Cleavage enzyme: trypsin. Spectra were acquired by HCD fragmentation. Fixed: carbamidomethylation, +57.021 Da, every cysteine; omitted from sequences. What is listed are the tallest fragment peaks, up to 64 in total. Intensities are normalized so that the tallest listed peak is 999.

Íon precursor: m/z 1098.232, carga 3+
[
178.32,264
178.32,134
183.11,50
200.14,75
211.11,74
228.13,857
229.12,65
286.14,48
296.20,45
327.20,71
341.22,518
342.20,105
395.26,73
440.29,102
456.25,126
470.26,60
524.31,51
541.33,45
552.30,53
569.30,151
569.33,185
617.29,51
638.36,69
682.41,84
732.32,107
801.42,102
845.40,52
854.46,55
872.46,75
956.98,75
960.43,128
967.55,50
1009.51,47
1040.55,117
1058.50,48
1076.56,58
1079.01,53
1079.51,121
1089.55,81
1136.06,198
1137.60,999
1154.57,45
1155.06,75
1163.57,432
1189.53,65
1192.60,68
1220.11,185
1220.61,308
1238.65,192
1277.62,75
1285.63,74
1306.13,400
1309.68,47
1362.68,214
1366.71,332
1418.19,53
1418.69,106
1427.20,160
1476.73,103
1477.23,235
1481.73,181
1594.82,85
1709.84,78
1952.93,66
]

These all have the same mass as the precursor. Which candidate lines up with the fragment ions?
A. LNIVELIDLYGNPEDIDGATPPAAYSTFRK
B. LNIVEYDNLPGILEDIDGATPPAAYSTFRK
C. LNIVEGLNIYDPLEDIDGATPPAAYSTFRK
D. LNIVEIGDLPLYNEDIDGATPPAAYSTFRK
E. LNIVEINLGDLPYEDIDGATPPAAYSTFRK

The answer is D, LNIVEIGDLPLYNEDIDGATPPAAYSTFRK. How many b and y ions match? 21 for A, 19 for B, 21 for C, 28 for D and 22 for E.

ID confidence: 0.99
Ion assignments: [(638.36, "y5"), (801.42, "y6"), (872.46, "y7"), (1040.55, "y9"), (1137.60, "y10"), (569.30, "y10^2"), (1238.65, "y11"), (1309.68, "y12"), (1366.71, "y13"), (1481.73, "y14"), (1594.82, "y15"), (1709.84, "y16"), (1952.93, "y18"), (1058.50, "y19^2"), (1163.57, "y21^2"), (1220.11, "y22^2"), (1277.62, "y23^2"), (1306.13, "y24^2"), (1362.68, "y25^2"), (1427.20, "y26^2"), (1476.73, "y27^2"), (228.13, "b2"), (341.22, "b3"), (440.29, "b4"), (569.33, "b5"), (682.41, "b6"), (854.46, "b8"), (967.55, "b9"), (1154.57, "y21-H2O^2"), (1155.06, "y21-NH3^2"), (1418.19, "y26-H2O^2"), (1418.69, "y26-NH3^2"), (211.11, "b2-NH3"), (552.30, "b5-NH3"), (200.14, "a2"), (541.33, "a5"), (229.12, "int VE"), (286.14, "int IGD"), (327.20, "int NIV"), (342.20, "int IVE"), (456.25, "int NIVE"), (617.29, "int PLYNE"), (732.32, "int PLYNED"), (1220.61, "y22^2 13C"), (1477.23, "y27^2 13C")]